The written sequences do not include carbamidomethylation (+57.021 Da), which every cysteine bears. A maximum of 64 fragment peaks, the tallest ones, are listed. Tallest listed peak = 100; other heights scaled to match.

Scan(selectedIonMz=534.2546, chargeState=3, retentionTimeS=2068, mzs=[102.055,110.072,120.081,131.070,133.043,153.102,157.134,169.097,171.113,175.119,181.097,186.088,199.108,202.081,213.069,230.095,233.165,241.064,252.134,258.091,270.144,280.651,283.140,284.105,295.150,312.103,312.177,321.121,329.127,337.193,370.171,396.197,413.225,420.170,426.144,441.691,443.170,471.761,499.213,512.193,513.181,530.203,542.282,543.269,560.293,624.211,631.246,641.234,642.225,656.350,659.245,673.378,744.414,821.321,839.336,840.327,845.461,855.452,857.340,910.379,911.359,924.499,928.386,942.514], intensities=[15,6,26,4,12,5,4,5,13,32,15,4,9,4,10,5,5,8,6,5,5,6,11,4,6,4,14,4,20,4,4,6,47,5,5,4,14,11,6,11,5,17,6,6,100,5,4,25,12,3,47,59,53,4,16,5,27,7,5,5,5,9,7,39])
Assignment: CPANSEPTALFTHR
Posterior probability: 98%
Precursor error: -2.7 ppm | Bonds covered: 12 of 13 | Protein: Stabilin-2 (STAB2, Q8WWQ8) | Organism: Homo sapiens | Observed mass: 1599.742 Da | Order taken from the database: C1-P2
Marked peaks:
  175.119 y1
  312.177 y2
  413.225 y3
  560.293 y4
  280.651 y4^2+
  673.378 y5
  337.193 y5^2+
  744.414 y6
  845.461 y7
  942.514 y8
  471.761 y8^2+
  258.091 b2
  329.127 b3
  443.170 b4
  530.203 b5
  659.245 b6
  857.340 b8
  928.386 b9
  295.150 y2-NH3
  396.197 y3-NH3
  542.282 y4-H2O
  543.269 y4-NH3
  656.350 y5-NH3
  924.499 y8-H2O
  426.144 b4-NH3
  512.193 b5-H2O
  513.181 b5-NH3
  641.234 b6-H2O
  839.336 b8-H2O
  910.379 b9-H2O
  911.359 b9-NH3
  133.043 a1
  230.095 a2
  631.246 a6
  169.097 internal PA
  171.113 internal PT-CO
  181.097 internal PT-H2O
  186.088 internal AN
  199.108 internal PT
  202.081 internal NS
  252.134 internal PTA-H2O
  270.144 internal PTA
  283.140 internal PAN
  370.171 internal PANS
  499.213 internal PANSE
  102.055 imm E
  110.072 imm H
  120.081 imm F

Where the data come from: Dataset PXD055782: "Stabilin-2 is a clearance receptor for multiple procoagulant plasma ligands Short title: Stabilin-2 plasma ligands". Organism of origin: Homo sapiens. The sample: material: cultured cells incubated with human plasma; treatment: human plasma and biotin (TurboID proximity labeling); extract: streptavidin pull-down of biotinylated proteins. Protease: trypsin. Spectra were acquired by HCD fragmentation; the instrument was Q Exactive.